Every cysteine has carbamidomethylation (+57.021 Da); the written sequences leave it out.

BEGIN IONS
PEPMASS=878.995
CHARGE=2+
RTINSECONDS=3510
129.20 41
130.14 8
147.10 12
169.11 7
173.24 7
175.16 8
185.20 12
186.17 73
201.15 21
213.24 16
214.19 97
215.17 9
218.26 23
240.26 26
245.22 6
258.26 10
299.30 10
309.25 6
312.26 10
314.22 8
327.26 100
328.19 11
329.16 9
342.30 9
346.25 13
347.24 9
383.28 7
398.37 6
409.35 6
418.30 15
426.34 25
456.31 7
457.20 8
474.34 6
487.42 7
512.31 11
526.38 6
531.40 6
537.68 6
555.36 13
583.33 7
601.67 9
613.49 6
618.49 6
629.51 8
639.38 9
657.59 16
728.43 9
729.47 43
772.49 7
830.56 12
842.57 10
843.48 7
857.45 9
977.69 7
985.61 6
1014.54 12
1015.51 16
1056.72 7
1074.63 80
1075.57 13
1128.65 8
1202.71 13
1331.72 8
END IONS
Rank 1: NVLVEKPFTPTLAEAK, fair, 65% / NVLVEKPFTPTIAEAK, speculative, 30%
Mass alone cannot separate the I and L versions.
Precursor neutral mass: 1755.975 Da
Matched peaks (top candidate): b(3) 327.26, b(2) 214.19, y(10) 1074.63, a(2) 186.17, y(7) 729.47, y(1)-18 129.20, b(4) 426.34, y(2) 218.26, y(2)-17 201.15, y(12)-18^2+ 657.59, y(4) 418.30, y(10) M+1 1075.57, b(5) 555.36, y(11) 1202.71, y(8) 830.56, y(1) 147.10, a(3) 299.30, y(3) 347.24, y(12) 1331.72, y(10)-18 1056.72, y(9) 977.69, y(14)^2+ 772.49, y(5) 531.40, a(4) 398.37, b(3)-18 309.25, b(4)-17 409.35

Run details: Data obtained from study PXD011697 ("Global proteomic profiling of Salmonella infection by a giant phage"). Sample conditions: organism: Salmonella enterica serovar Typhimurium; material: cells; medium: M9CA medium with glucose. The sample was digested using trypsin. Acquisition was done on Orbitrap Fusion Lumos. Low-resolution MS/MS; allow 0.5 m/z on fragment masses.